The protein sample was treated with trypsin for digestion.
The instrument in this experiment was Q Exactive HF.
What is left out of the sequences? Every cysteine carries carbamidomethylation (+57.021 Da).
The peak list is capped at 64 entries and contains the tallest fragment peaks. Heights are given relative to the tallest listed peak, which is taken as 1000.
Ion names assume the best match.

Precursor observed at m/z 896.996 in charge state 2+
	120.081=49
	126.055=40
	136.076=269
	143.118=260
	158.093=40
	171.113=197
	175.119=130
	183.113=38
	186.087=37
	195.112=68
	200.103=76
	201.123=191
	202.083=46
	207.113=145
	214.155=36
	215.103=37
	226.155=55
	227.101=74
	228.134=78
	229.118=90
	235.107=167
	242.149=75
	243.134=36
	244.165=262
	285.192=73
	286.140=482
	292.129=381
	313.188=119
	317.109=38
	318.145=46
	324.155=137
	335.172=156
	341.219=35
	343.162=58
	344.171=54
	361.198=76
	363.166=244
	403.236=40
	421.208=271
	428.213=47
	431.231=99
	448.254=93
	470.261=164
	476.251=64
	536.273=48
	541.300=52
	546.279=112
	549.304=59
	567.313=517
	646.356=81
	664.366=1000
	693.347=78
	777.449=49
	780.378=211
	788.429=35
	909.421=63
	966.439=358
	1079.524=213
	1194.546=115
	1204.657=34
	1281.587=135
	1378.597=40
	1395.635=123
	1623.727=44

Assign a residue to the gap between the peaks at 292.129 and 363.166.
The spacing comes out at 71.037. That corresponds to alanine (A), residue mass 71.037.

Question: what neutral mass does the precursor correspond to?
1791.977 Da, obtained as 2 × (m/z − 1.00728).

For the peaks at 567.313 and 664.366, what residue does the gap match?
A gap of 97.053 fits proline (P), residue mass 97.053.

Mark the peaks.
244.165: y2 +PK | 470.261: y4 +PE | 567.313: y5 +P | 664.366: y6 +P | 777.449: y7 +L | 1204.657: y11 | 235.107: b2 +YA | 292.129: b3 +G | 363.166: b4 +A | 476.251: b5 +I | 226.155: y2-H2O | 549.304: y5-H2O | 646.356: y6-H2O | 207.113: a2 | 335.172: a4 | 448.254: a5 | 158.093: internal-AN-CO | 186.087: internal-AN | 195.112: internal-PP | 200.103: internal-AGA | 227.101: internal-PE | 228.134: internal-NL | 242.149: internal-GAI | 243.134: internal-LE | 313.188: internal-AGAI | 324.155: internal-PPE | 341.219: internal-NLL | 421.208: internal-PPPE | 428.213: internal-LEAN | 136.076: imm. Y

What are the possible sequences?
YAGAILEANLLPPPEPK
Match confidence: confident

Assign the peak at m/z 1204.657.
You are looking at y11 at m/z 1204.657, which corresponds to the last 11 residues (EANLLPPPEPK), charge 1+.

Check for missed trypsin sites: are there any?
No missed cleavages.

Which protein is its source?
Phosphoenolpyruvate carboxylase (ppc, B4F183, Proteus mirabilis), residues 633 to 649.

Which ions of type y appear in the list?
y2, y4, y5, y6, y7 and y11.